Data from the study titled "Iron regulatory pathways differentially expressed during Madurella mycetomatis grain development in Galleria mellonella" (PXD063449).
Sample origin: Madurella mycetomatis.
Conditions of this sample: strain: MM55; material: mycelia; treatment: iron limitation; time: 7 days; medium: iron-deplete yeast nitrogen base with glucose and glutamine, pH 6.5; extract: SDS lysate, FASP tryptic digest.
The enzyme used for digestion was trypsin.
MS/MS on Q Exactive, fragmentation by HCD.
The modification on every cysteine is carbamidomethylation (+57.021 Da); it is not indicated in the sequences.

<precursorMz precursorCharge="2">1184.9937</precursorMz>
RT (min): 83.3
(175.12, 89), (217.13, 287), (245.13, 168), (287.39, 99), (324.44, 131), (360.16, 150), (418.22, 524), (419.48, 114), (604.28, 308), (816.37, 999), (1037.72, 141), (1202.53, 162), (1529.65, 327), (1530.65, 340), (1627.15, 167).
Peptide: ETSDPFYPSPWMDPDADGWR
Probability correct: 0.90
Next best: none in contention
Modifications: none
Theoretical neutral mass: 2367.9743 Da
Precursor mass error: -0.6 ppm
Intensity explained: 80%
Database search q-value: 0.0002
From protein: Beta-glucosidase cel3A (MMYC01_203189, A0A175WCP3)
Protein's organism: Madurella mycetomatis
Neutral mass: 2367.973 Da
Specificity: one end was not made by the enzyme
Stretches of unproven order: E1-Y7, P8-D13, P14-D15, A16-D17, G18-W19
Fragment ions: 175.12 is y1, 217.13 is int PF-28, 245.13 is int PF, 360.16 is int DPF, 418.22 is y3, 604.28 is y5, 816.37 is y7, 1529.65 is y13, 1530.65 is y13 13C